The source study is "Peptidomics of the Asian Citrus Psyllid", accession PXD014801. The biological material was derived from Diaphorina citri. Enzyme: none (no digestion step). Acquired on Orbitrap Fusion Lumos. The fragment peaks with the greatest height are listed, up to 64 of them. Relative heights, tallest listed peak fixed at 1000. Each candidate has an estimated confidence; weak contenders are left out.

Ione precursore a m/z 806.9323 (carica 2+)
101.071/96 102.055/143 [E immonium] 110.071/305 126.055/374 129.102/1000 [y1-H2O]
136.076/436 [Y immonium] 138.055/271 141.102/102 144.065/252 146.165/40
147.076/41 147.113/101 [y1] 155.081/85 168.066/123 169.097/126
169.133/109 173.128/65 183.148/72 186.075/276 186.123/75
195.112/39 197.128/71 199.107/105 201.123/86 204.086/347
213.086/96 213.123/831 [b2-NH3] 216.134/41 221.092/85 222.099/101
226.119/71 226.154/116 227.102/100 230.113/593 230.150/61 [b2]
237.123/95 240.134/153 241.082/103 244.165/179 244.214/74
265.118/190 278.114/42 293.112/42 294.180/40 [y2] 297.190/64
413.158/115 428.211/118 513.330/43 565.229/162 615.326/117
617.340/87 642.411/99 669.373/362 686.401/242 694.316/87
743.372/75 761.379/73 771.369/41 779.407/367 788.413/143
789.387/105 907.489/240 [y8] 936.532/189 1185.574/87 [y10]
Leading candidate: KTVVYDPAKSETFK (strong, 90%)
Mods: none | Theoretical neutral mass: 1611.8508 Da | Precursor error: -0.5 ppm | Backbone bonds with an ion: 5 of 13 | Taxon: Diaphorina citri | Observed mass: 1611.850 Da